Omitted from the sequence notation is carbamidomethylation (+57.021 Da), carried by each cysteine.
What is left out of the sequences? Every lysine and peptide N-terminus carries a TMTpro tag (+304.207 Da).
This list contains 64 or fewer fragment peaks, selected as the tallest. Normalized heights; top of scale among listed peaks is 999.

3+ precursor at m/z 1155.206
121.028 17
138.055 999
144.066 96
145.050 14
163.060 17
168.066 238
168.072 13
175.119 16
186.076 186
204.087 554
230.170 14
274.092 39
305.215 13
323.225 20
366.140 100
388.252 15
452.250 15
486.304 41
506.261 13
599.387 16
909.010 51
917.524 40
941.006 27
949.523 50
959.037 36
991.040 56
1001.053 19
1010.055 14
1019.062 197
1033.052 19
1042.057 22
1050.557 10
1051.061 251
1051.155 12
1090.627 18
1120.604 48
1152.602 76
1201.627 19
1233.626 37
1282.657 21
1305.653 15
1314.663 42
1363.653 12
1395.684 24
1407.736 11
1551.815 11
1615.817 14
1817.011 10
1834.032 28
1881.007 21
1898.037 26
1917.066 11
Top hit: M(+15.99)IENGSLSFLPTLR, glycosylated (about 1566 Da of glycan, composition uncertain), 0.90
Matched peaks:
ox HexNAc fragment	138.055
ox HexNAc	204.087
Y1++	1051.061
ox HexNAc-2H2O	168.066
ox HexNAc-H2O	186.076
ox HexHexNAc	366.140
ox HexNAc fragment	144.066
Y0++	949.523
Y4++	1314.663
y_4+	486.304
Y3++	1233.626
Y0+	1898.037
Y5++	1395.684
y_10+	1090.627
y_1+	175.119
y_5+	599.387
b_1+	452.250
tag ion	305.215

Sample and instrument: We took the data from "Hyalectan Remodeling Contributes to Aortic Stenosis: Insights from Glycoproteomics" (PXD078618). Sample origin: Homo sapiens. Sample conditions: material: aortic valve leaflet; extract: guanidine HCl extract, glycopeptide enriched (HILIC-Z); multiplexed groups: control valve, noncalcified and calcified regions of diseased valve, pooled reference. The enzyme used for digestion was trypsin. Precursors were fragmented using HCD; instrument: Orbitrap Ascend.